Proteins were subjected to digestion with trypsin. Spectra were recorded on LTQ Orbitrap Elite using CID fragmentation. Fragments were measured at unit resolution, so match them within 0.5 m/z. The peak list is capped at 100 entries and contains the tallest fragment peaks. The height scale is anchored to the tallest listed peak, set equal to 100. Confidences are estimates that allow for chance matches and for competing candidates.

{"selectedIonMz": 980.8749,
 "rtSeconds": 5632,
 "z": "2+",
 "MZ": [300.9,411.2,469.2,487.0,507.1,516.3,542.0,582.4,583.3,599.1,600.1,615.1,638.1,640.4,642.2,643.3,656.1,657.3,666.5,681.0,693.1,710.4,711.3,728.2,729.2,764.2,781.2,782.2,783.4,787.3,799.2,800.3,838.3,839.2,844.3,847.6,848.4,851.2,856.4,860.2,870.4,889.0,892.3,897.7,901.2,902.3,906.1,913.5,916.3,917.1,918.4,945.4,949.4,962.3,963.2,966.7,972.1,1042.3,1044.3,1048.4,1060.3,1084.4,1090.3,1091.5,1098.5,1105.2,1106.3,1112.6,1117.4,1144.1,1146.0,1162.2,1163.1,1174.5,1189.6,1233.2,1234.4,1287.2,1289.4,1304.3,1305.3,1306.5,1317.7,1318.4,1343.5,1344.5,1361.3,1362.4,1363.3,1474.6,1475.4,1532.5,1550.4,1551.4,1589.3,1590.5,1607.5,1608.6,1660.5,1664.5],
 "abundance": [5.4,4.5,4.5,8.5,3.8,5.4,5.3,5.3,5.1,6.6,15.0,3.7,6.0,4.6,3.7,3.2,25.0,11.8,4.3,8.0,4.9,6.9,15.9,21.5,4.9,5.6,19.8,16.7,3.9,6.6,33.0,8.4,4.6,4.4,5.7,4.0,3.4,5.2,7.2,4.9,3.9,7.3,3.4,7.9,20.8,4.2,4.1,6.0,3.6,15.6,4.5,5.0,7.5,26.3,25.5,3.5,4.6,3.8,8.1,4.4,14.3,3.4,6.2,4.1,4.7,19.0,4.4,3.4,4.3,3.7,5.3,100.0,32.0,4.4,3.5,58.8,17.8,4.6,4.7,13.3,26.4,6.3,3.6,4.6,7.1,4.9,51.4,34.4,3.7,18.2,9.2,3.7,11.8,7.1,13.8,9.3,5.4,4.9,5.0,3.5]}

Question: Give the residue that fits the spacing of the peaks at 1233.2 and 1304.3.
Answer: The gap comes to 71.1. The residue that fits is alanine (A), residue mass 71.0.

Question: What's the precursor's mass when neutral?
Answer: Subtract 1.00728 from the m/z and multiply the result by 2: 1959.735 Da.

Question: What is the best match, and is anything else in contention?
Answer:
  NDAADLGAAGGM[Oxidation]GGMGGMGGM[Oxidation]M (90%)
  NDAADLGAAGGM[Oxidation]GGMGGMGGMM[Oxidation] (5%)
Same sequence; the site is what is uncertain.

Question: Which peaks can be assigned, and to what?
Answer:
300.9  b3
487.0  b5
542.0  y5
599.1  y6
600.1  b6
638.1  y7-18
656.1  y7
728.2  b8
729.2  b8+i
781.2  b9-18
799.2  b9
800.3  b9+i
838.3  b10-18
901.2  y10
902.3  y10+i
1042.3  b12-18
1060.3  b12
1105.2  y12
1106.3  y12+i
1117.4  b13
1162.2  y13
1163.1  y13+i
1233.2  y14
1234.4  y14+i
1304.3  y15
1305.3  b15
1361.3  y16
1474.6  y17
1475.4  y17+i
1550.4  b18
1551.4  b18+i
1589.3  y18
1607.5  b19
1608.6  b19+i
1660.5  y19
1664.5  b20

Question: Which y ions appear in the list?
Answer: y5, y6, y7, y10, y12, y13, y14, y15, y16, y17, y18 and y19.